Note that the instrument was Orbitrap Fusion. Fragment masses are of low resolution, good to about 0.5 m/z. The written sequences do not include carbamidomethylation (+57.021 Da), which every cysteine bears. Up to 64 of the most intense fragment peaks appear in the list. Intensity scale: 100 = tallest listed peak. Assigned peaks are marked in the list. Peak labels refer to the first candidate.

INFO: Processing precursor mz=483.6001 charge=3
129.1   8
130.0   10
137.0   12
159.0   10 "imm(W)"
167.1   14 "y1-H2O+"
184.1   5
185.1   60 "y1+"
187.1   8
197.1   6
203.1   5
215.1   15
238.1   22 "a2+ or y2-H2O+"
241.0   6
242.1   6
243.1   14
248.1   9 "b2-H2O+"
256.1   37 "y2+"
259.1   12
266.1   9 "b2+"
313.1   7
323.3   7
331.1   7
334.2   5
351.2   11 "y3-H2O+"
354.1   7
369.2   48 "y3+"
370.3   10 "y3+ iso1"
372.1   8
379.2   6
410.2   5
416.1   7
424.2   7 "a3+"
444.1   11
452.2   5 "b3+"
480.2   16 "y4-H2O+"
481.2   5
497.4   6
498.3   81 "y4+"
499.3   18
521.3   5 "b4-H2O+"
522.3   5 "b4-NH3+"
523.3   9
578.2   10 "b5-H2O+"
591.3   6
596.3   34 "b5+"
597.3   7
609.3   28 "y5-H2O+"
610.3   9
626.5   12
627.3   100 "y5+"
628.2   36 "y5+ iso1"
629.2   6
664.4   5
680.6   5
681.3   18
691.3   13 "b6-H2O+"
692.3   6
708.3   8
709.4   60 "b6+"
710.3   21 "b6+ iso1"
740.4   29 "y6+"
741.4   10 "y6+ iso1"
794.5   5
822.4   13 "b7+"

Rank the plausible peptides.
K[Label:13C(6)15N(2)]EWSGLLEELAR[Label:13C(6)15N(4)], probability 0.99

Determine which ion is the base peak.
m/z 627.3, ion y5+, the last 5 residues (EELAR), charge 1+.

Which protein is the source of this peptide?
ATP-dependent 6-phosphofructokinase, platelet type (PFKP, Q01813), residues 139 to 150.